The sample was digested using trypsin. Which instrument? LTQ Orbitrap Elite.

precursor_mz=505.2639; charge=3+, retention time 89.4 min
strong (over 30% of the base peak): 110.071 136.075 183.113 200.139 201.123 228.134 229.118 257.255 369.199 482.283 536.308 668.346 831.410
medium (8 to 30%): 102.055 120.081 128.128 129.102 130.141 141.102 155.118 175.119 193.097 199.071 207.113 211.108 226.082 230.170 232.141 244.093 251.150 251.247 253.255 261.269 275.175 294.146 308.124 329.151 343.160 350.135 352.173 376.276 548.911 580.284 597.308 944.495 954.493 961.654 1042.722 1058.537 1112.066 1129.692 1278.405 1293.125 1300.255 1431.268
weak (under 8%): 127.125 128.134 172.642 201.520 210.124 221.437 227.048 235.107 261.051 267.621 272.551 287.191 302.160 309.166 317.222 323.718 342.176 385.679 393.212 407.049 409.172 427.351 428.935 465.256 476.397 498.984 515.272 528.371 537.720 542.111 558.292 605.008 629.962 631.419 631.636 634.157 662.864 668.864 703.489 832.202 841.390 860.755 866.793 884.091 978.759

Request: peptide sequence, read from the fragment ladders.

Precursor at m/z 505.2639 and 3+, hence neutral mass 1512.770 Da.

The y ladder begins at 19.018 (water plus a proton) and is read from the C-terminus:
y1 175.119: +156.101 = R
y2 232.141: +57.022 = G
y3 369.199: +137.058 = H
y4 482.283: +113.084 = L/I
y5 597.308: +115.025 = D
y6 668.346: +71.038 = A
y7 831.410: +163.064 = Y
y8 944.495: +113.085 = L/I
y9 1058.537: +114.042 = N
From the final y ion to the full peptide (MH+): 455.24 = residues left unassigned

b-ion series, N-terminus onward, starting at 1.007 (a proton):
b2 229.118: +228.111 = a gap consistent with D + L/I, or E + V, or M + P
b3 343.160: +114.042 = N

The complement of y 1058.537 lies 113.09 from b 343.160: L/I

That gives <228.111>NLNLYADLHGR; these steps do not settle the rest. L is written for L/I.

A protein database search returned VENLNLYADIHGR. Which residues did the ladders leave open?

Gap 228.111 -> VE (228.111)
The peptide's calculated mass is 1512.768 Da.

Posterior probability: 0.99
Peak identities:
102.055  imm(E)
110.071  imm(H)
136.075  imm(Y)
175.119  y(1)
200.139  int. NL-28
201.123  a(2)
207.113  int. YA-28
211.108  b(2)-18
226.082  int. EN-18
228.134  int. NL
229.118  b(2)
232.141  y(2)
235.107  int. YA
244.093  int. EN
251.150  int. IH
342.176  int. NLN
343.160  b(3)
350.135  int. YAD
352.173  y(3)-17
369.199  y(3)
465.256  y(4)-17
482.283  y(4)
580.284  y(5)-17
597.308  y(5)
668.346  y(6)
831.410  y(7)
944.495  y(8)
1058.537  y(9)